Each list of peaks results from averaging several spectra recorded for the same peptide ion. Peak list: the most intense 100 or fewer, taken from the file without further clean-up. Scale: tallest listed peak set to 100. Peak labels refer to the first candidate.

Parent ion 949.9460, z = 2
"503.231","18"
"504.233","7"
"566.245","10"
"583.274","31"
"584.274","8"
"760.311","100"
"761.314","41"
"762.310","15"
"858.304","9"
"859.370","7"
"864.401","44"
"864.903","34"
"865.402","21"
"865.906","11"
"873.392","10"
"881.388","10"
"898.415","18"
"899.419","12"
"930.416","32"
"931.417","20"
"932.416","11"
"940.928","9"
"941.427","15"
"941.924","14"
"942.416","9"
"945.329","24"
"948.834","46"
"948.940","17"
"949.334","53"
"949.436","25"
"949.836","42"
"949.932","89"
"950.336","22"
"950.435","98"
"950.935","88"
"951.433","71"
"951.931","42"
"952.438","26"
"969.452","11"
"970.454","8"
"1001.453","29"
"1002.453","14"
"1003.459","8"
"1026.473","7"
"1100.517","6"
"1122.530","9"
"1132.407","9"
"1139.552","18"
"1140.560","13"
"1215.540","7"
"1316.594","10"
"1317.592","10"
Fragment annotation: y4 503.231, y6 +PC(+57.02) 760.311, y7 +L 873.392, y8 +G 930.416, y9 +A 1001.453, y10 +V 1100.517, y11 +D 1215.540, y12 +T 1316.594, y16^2 864.401, b6 583.274, b9 +TDV 898.415, b10 +A 969.452, b11 +G 1026.473, b12 +L 1139.552, b6-NH3 566.245, b9-NH3 881.388, b12-NH3 1122.530, precursor-H2O^2 940.928, precursor-NH3^2 941.427, precursor^2 949.932, y4 M+1 504.233, b6 M+1 584.274, y6 M+1 761.314, y6 M+2 762.310, y16^2 M+1 864.903, y16^2 M+2 865.402, y16^2 M+3 865.906, b9 M+1 899.419, y8 M+1 931.417, y8 M+2 932.416, precursor-NH3^2 M+1 941.924, precursor-NH3^2 M+2 942.416, precursor^2 M+1 950.435, precursor^2 M+2 950.935, precursor^2 M+3 951.433, b10 M+1 970.454, y9 M+1 1002.453, y9 M+2 1003.459, b12 M+1 1140.560, y12 M+1 1317.592
Top hit: GNPTNVTDVAGLPC(+57.02)PAC(+57.02)R
Reliability: 0.99
Other possibilities: n/a
Chemical formula: C77H127N25O27S2; Calculated monoisotopic mass: 1897.8775 Da; Cleavages seen: 9 of 17

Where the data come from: Taxonomy: Zea mays. MS/MS fragmentation: CID.